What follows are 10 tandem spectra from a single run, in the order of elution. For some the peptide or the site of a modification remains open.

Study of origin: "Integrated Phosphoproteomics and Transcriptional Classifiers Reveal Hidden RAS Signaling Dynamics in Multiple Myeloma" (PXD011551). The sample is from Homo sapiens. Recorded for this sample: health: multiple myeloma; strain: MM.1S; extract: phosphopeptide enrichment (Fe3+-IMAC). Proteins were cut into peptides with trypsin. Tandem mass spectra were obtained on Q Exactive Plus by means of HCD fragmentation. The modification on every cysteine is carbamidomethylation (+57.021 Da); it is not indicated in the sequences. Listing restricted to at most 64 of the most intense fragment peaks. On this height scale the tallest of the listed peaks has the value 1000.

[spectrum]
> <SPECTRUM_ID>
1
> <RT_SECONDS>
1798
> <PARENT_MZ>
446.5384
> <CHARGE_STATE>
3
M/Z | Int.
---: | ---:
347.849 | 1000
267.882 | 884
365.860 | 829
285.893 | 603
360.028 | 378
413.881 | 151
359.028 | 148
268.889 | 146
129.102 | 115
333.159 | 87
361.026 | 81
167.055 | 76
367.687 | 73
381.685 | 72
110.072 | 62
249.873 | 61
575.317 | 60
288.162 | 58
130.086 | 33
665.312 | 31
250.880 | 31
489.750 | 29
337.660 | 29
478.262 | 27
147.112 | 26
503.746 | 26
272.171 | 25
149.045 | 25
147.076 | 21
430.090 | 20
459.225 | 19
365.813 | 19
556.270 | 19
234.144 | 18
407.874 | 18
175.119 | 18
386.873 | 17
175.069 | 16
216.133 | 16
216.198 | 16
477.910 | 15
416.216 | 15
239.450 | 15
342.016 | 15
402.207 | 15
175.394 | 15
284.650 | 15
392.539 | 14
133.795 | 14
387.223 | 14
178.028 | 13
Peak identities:
147.112,y1+
234.144,y2+
478.262,y4+
575.317,y5+
288.162,y5++
175.069,b2+
459.225,b4+
129.102,y1-H2O+
130.086,y1-NH3+
216.133,y2-H2O+
665.312,b6-H3PO4+
333.159,b6-H3PO4++
381.685,b7-H3PO4++
503.746,b9-H3PO4++
147.076,a2+
413.881,prec-H3PO4+++
110.072,imm. H
Best hit: SSQRHS(ph)PPFSK
Est. probability: 85%
Could also be: something else - 15%

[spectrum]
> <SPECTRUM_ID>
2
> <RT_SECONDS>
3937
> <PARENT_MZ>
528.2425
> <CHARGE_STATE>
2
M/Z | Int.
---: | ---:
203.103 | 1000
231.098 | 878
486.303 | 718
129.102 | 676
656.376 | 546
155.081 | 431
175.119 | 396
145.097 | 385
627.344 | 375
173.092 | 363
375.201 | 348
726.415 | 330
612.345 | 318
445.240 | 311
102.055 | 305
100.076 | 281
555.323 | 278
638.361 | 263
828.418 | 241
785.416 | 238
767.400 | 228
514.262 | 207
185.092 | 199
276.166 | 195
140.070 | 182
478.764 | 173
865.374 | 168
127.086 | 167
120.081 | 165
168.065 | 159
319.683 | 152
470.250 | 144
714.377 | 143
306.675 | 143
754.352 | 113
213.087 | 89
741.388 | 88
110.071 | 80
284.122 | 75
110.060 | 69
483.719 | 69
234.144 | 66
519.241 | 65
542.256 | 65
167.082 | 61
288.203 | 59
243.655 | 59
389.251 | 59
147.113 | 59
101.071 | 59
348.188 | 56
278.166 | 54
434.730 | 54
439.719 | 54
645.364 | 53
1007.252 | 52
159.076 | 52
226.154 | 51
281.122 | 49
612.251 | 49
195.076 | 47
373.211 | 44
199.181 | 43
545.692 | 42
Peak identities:
175.119,y1+
276.166,y2+
389.251,y3+
486.303,y4+
243.655,y4++
754.352,y6+
173.092,b2+
555.323,y5-H3PO4+
278.166,y5-H3PO4++
656.376,y6-H3PO4+
785.416,y7-H3PO4+
483.719,y8-H2O++
155.081,b2-H2O+
284.122,b3-H2O+
145.097,a2+
519.241,prec-H2O++
102.055,imm. E
Best hit: ATETS(ph)PLTR
Est. probability: 99%
Could also be: n/a

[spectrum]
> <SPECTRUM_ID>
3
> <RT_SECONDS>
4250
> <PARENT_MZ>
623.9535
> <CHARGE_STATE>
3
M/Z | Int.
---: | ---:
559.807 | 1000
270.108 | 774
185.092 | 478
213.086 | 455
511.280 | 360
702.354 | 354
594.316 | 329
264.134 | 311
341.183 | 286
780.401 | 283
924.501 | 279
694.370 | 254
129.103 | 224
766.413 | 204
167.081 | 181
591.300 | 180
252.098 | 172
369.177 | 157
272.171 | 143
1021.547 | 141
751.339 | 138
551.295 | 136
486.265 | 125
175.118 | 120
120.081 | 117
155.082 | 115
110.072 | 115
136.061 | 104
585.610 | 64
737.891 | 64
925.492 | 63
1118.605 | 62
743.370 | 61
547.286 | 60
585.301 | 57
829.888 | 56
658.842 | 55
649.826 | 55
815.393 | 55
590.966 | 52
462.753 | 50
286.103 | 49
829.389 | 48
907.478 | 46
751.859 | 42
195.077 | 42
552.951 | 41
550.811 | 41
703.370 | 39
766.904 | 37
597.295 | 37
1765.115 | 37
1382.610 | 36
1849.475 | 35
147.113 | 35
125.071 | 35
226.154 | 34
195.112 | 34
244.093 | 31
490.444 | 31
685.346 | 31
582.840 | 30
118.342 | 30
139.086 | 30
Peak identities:
147.113,y1+
195.112,y3++
486.265,y4+
924.501,y8+
462.753,y8++
1021.547,y9+
511.280,y9++
1118.605,y10+
559.807,y10++
751.339,y13++
829.389,y15++
585.610,y16+++
213.086,b2+
270.108,b3+
369.177,b4+
129.103,y1-H2O+
597.295,y5-NH3+
907.478,y8-NH3+
551.295,y10-NH3++
594.316,y11-H3PO4++
658.842,y12-H3PO4++
702.354,y13-H3PO4++
780.401,y15-H3PO4++
195.077,b2-H2O+
252.098,b3-H2O+
185.092,a2+
341.183,a4+
591.300,prec-H3PO4+++
155.082,int(PG)
829.888,y15++ isotope
Best hit: DPGVSES(ph)PPPGRQPNQK
Est. probability: 99%
Could also be: n/a

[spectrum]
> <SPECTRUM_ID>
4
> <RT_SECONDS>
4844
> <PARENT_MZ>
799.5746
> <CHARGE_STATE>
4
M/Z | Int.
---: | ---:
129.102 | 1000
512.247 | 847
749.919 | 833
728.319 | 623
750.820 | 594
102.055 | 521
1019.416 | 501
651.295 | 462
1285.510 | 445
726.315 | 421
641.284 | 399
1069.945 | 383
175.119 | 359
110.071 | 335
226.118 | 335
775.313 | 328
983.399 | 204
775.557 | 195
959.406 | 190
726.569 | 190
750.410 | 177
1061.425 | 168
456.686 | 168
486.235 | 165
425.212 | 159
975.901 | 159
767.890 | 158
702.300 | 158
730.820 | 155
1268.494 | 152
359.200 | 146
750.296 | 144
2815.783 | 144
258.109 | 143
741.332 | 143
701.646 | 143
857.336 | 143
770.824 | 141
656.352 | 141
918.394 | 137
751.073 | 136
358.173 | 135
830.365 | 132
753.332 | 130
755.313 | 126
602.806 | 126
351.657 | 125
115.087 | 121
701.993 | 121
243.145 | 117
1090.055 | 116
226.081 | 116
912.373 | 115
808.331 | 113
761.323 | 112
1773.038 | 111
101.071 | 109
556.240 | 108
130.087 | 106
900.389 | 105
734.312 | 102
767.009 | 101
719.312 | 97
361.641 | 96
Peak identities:
175.119,y1+
425.212,y3+
512.247,y4+
641.284,y5+
728.319,y6+
243.145,b2+
358.173,b3+
486.235,b4+
702.300,b6+
351.657,b6++
830.365,b7+
959.406,b8+
857.336,b15++
912.373,y8-H3PO4+
456.686,y8-H3PO4++
983.399,y9-H3PO4+
1285.510,y12-H3PO4+
761.323,y14-H3PO4++
918.394,y17-H3PO4++
975.901,y18-H3PO4++
1019.416,y19-H3PO4++
1069.945,y20-H3PO4++
226.118,b2-NH3+
556.240,b5-NH3+
258.109,int(EQ)
101.071,imm. Q
102.055,imm. E
110.071,imm. H
Best hit: NKDQSEQETSDADQHVTSNAS(ph)DSESSYR
Est. probability: 98%
Could also be: n/a

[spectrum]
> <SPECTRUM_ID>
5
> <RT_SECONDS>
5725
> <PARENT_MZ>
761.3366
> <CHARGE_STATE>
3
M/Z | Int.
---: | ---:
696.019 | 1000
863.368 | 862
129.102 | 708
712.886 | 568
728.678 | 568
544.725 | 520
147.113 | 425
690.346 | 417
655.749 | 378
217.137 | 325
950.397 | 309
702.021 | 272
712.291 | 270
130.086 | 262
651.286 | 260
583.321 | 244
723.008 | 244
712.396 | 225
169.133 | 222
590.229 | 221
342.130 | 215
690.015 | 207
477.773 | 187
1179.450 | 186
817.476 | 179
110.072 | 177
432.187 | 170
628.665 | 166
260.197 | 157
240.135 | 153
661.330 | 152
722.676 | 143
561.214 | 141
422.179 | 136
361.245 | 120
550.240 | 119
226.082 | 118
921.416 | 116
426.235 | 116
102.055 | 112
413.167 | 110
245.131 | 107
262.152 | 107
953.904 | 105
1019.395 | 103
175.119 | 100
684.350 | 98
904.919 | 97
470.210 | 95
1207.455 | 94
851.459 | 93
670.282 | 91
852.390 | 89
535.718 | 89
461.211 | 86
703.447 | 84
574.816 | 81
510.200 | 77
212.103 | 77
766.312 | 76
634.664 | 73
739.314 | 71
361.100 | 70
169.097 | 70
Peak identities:
147.113,y1+
260.197,y2+
361.245,y3+
703.447,y6+
817.476,y7+
477.773,y8++
583.321,y10++
129.102,y1-H2O+
130.086,y1-NH3+
574.816,y10-NH3++
739.314,b7-H3PO4+
852.390,b8-H3PO4+
1019.395,b9-H3PO4+
510.200,b9-H3PO4++
728.678,prec-H3PO4+++
110.072,imm. H
Best hit: S(ph)DSHSRSLS(ph)PNHNTLQTLK
Est. probability: 35%
Could also be: SDSHSRS(ph)LS(ph)PNHNTLQTLK - 25%; SDSHS(ph)RSLS(ph)PNHNTLQTLK - 15%; SDS(ph)HSRSLS(ph)PNHNTLQTLK - 15%
The doubt is over which residue is modified.

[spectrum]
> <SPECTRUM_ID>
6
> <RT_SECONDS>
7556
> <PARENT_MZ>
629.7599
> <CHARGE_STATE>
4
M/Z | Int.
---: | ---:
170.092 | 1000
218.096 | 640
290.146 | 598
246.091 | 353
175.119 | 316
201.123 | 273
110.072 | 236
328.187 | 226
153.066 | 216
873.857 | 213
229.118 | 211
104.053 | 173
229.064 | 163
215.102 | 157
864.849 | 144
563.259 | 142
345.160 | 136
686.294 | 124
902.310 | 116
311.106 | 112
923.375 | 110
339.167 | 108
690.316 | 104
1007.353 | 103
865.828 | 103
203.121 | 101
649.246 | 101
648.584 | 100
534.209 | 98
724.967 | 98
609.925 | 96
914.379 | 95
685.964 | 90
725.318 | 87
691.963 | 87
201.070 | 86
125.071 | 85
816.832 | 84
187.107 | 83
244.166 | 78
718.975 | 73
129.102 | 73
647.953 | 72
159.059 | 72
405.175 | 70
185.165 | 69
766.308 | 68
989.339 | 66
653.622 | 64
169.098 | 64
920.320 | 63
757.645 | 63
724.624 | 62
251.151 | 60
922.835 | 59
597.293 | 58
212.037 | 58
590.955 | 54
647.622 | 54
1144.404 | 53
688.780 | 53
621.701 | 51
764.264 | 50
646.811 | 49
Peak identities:
175.119,y1+
290.146,y2+
405.175,y3+
534.209,y4+
649.246,y5+
764.264,y6+
621.701,y10++
865.828,y14++
922.835,y15++
648.584,y16+++
686.294,y17+++
724.624,y18+++
757.645,y19+++
246.091,b2+
345.160,b3+
920.320,y8-H3PO4+
1007.353,y9-H3PO4+
1144.404,y10-H3PO4+
766.308,y13-H3PO4++
816.832,y14-H3PO4++
873.857,y15-H3PO4++
923.375,y16-H3PO4++
229.064,b2-NH3+
218.096,a2+
187.107,int(VD-CO)
201.123,int(DL-CO)
215.102,int(VD)
229.118,int(DL)
251.151,int(HL)
328.187,int(VDL)
104.053,imm. M
110.072,imm. H
Best hit: NMVDLVNTHHLHSSS(ph)DDEDDR
Est. probability: 50%
Could also be: NMVDLVNTHHLHSS(ph)SDDEDDR - 40%; NMVDLVNTHHLHS(ph)SSDDEDDR - 10%
The doubt is over which residue is modified.

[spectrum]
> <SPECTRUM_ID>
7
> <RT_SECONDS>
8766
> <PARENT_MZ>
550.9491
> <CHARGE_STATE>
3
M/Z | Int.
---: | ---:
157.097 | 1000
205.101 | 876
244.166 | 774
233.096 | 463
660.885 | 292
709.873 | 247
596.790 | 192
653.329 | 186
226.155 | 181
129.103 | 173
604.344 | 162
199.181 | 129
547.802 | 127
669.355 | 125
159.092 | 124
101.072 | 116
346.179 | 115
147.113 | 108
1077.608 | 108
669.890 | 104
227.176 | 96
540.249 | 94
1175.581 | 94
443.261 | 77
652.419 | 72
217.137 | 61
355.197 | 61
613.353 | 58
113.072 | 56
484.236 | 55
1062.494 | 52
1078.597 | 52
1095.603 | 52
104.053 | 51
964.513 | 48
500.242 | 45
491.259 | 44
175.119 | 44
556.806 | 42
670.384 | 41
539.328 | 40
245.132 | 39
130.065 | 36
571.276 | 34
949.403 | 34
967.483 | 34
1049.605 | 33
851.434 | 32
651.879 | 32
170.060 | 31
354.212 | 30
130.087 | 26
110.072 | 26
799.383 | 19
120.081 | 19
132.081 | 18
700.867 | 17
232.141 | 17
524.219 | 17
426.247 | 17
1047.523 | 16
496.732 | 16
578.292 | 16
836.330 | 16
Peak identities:
147.113,y1+
244.166,y2+
443.261,y4+
669.355,y6+
496.732,y8++
540.249,y9++
596.790,y10++
653.329,y11++
709.873,y12++
233.096,b2+
346.179,b3+
129.103,y1-H2O+
130.087,y1-NH3+
226.155,y2-H2O+
354.212,y3-H2O+
355.197,y3-NH3+
491.259,y9-H3PO4++
547.802,y10-H3PO4++
604.344,y11-H3PO4++
660.885,y12-H3PO4++
700.867,y12-H2O++
205.101,a2+
199.181,int(LL-CO)
217.137,int(ML-CO)
227.176,int(LL)
245.132,int(ML)
524.219,int(LSRS(ph))
101.072,imm. Q
104.053,imm. M
Best hit: TMLLLSRS(ph)PEAQPK
Est. probability: 90%
Could also be: TMLLLS(ph)RSPEAQPK - 10%
The doubt is over which residue is modified.

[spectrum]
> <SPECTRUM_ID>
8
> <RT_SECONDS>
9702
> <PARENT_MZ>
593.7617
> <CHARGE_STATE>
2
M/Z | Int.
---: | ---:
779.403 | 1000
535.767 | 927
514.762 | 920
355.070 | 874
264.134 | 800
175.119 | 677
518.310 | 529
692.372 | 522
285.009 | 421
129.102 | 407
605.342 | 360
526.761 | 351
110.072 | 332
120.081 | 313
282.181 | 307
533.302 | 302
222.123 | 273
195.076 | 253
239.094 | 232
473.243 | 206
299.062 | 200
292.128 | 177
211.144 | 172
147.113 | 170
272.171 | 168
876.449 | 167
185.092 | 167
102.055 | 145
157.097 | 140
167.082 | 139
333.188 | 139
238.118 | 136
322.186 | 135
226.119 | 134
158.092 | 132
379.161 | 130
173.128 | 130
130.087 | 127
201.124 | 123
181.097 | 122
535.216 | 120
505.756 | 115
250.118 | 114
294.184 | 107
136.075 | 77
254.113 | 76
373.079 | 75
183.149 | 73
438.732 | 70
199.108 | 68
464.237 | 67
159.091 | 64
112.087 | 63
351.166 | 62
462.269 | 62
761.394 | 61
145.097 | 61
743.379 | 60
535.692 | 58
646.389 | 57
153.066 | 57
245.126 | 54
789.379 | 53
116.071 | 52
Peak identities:
175.119,y1+
322.186,y2+
518.310,y4+
605.342,y5+
692.372,y6+
779.403,y7+
876.449,y8+
438.732,y8++
158.092,y1-NH3+
761.394,y7-H2O+
473.243,y9-H3PO4++
116.071,a1+
112.087,imm. R-NH3
120.081,imm. F
Best hit: (ac)-TS(ph)PSSSPVFR
Est. probability: 95%
Could also be: n/a

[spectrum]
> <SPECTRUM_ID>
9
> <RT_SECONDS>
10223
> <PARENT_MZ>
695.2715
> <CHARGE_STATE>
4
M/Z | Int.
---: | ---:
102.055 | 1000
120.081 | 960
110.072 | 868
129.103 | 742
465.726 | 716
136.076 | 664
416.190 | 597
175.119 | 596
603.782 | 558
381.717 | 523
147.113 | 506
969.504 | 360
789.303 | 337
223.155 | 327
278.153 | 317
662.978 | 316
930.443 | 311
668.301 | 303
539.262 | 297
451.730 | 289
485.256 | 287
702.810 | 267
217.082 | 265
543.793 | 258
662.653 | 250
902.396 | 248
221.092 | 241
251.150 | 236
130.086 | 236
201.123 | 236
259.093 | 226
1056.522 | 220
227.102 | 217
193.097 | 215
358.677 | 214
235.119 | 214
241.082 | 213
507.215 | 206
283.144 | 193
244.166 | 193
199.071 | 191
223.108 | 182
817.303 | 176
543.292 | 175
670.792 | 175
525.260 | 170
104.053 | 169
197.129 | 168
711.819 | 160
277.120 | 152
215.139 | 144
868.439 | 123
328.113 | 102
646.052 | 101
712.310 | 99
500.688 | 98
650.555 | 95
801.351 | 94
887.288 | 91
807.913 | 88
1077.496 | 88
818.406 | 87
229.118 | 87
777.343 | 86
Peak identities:
147.113,y1+
278.153,y2+
251.150,b2+
358.677,b6++
416.190,b7++
930.443,b8+
465.726,b8++
539.262,b9++
603.782,b10++
668.301,b11++
711.819,b12++
129.103,y1-H2O+
130.086,y1-NH3+
887.288,y7-H3PO4+
500.688,y8-H3PO4++
702.810,b12-H2O++
223.155,a2+
102.055,imm. E
104.053,imm. M
110.072,imm. H
120.081,imm. F
Best hit: HIVNHDDVFEESEELS(ph)S(ph)DEEMK
Est. probability: 98%
Could also be: n/a

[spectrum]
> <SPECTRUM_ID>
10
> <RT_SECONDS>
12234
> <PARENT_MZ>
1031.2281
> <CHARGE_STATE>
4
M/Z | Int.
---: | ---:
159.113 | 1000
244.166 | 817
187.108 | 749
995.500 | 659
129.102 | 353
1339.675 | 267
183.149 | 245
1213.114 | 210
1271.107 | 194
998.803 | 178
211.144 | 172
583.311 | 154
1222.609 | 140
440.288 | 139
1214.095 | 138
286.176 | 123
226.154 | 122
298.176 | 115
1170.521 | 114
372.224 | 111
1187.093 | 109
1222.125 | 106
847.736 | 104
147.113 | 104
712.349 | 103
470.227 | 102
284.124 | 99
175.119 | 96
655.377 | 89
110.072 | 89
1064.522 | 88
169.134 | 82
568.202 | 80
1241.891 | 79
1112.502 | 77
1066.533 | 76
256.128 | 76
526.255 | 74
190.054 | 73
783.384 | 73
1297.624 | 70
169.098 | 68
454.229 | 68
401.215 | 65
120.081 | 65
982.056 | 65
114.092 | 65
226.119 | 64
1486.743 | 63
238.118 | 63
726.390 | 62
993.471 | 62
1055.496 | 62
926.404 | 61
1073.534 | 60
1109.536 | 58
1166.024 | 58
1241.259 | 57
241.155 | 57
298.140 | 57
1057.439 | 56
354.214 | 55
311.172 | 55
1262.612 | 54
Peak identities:
147.113,y1+
244.166,y2+
440.288,y4+
655.377,y6+
1339.675,y12+
1486.743,y13+
995.500,y18++
1166.024,y21++
1271.107,y23++
847.736,y23+++
187.108,b2+
286.176,b3+
568.202,b5+
129.102,y1-H2O+
226.154,y2-H2O+
1073.534,y20-H3PO4++
169.098,b2-H2O+
470.227,b5-H3PO4+
583.311,b6-H3PO4+
712.349,b7-H3PO4+
783.384,b8-H3PO4+
1112.502,b11-H3PO4+
1297.624,b13-H3PO4+
159.113,a2+
183.149,int(PL-CO)
211.144,int(PL)
298.176,int(PLS)
311.172,int(NPV)
372.224,int(VKGS)
110.072,imm. H
120.081,imm. F
Best hit: SVVS(ph)DLEADDVKGSVPLSSS(ph)PPATHFPDETEITNPVPK
Est. probability: 65%
Could also be: SVVS(ph)DLEADDVKGSVPLSS(ph)SPPATHFPDETEITNPVPK - 10%; SVVS(ph)DLEADDVKGSVPLS(ph)SSPPATHFPDETEITNPVPK - 5%; something else - 20%
The doubt is over which residue is modified.